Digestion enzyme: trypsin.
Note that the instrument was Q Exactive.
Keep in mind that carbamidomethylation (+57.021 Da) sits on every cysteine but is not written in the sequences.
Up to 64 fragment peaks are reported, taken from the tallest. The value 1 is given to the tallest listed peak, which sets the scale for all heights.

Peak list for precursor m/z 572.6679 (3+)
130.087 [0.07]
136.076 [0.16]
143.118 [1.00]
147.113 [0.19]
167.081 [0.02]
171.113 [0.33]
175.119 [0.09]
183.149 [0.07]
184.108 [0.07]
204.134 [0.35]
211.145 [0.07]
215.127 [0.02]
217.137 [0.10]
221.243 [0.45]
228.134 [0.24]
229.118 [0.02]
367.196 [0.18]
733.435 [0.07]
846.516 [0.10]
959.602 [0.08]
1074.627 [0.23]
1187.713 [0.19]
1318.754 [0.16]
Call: GIVQMLDLLRPIYGK
ID confidence: 0.99
Other contenders: nothing close
Elemental formula: C79H134N20O20S
Theoretical neutral mass: 1714.9804 Da
Error: +0.9 ppm
Matched intensity: 82%
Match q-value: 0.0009
Residues the ladder does not order: G1-I2, V3-Q4, R10-I12
Peak assignments:
130.087 [0.07] <y_1-17>
136.076 [0.16] <immonium Y>
143.118 [1.00] <a_2>
147.113 [0.19] <y_1>
167.081 [0.02] <?>
171.113 [0.33] <b_2>
175.119 [0.09] <?>
183.149 [0.07] <int PI-28>
184.108 [0.07] <?>
204.134 [0.35] <y_2>
211.145 [0.07] <int PI>
215.127 [0.02] <?>
217.137 [0.10] <?>
221.243 [0.45] <?>
228.134 [0.24] <int VQ>
229.118 [0.02] <int LD>
367.196 [0.18] <y_3>
733.435 [0.07] <y_6>
846.516 [0.10] <y_7>
959.602 [0.08] <y_8>
1074.627 [0.23] <y_9>
1187.713 [0.19] <y_10>
1318.754 [0.16] <y_11>